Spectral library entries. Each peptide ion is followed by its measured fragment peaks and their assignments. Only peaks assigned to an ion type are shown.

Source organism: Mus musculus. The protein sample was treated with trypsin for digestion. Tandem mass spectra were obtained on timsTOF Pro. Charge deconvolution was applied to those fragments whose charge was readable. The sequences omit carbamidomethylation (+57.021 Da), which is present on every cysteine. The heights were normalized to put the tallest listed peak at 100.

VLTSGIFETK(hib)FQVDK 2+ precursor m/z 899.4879
{262.14, 1} y2
{276.13, 1} internal FQ
{314.21, 4} b3
{359.19, 2} internal LTSG
{361.21, 3} y3
{383.23, 2} b4-18
{440.25, 4} b5-18
{458.26, 9} b5
{489.27, 5} y4
{543.35, 7} a6
{553.34, 4} b6-18
{571.34, 7} b6
{636.34, 8} y5
{700.40, 1} b7-18
{718.41, 3} b7
{742.89, 3} y12^2
{819.46, 2} a8
{829.45, 3} b8-18
{847.46, 1} b8
{850.46, 12} y6
{948.50, 1} b9
{951.51, 14} y7
{1062.56, 2} y8-18
{1080.56, 15} y8
{1144.62, 2} b10-18
{1227.63, 26} y9
{1340.72, 3} y10
{1397.73, 4} y11
{1484.78, 3} y12
{1585.81, 34} y13
{1797.97, 100} p
Assignment confidence: 90%